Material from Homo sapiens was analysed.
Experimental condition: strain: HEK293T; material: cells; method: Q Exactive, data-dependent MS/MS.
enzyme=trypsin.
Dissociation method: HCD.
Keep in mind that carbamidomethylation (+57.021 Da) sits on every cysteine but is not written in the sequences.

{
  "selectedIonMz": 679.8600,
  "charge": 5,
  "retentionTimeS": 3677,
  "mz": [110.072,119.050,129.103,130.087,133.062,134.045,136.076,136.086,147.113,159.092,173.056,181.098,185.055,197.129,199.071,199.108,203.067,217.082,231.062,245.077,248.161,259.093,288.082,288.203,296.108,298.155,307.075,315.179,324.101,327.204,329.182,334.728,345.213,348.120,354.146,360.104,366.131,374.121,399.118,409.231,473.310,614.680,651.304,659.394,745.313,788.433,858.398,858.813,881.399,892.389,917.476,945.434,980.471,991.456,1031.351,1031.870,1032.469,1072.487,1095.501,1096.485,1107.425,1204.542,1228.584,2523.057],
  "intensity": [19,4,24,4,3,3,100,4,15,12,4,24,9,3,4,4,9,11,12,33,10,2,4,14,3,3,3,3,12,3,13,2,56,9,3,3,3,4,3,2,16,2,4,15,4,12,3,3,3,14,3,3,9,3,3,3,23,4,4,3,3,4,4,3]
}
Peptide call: YCSEHSVN(deam)EHEDGDGDDDEGDDEEWKPTK [moderate] or YCSEHSVNEHEDGDGDDDEGDDEEWKPTK as its M+1 isotope [very weak]
The 1 Da shift has two readings: isotope or deamidation.
Protein match: Chromosome-associated kinesin KIF4A (KIF4A, O95239)
Position in protein: 1046-1074
Measured neutral mass: 3394.264 Da
Peak labels, assuming the first: 136.076: immonium Y | 345.213: y3 | 245.077: int(N(deam)E) | 181.098: int(PT-H2O) | 129.103: y1-H2O | 110.072: immonium H | 473.310: y4 | 147.113: y1 | 659.394: y5 | 324.101: b2 | 231.062: int(DD) | 159.092: immonium W | 788.433: y6 | 217.082: int(SE) | 248.161: y2 | 203.067: int(DD-CO) | 374.121: int(DEE) | 130.087: y1-NH3 | 288.082: int(DGD) | 173.056: int(DG) | 199.071: int(SE-H2O) | 1204.542: y10 | 199.108: int(PT) | 296.108: a2 | 327.204: y3-H2O | 360.104: int(DDE) | 917.476: y7 | 259.093: int(EE)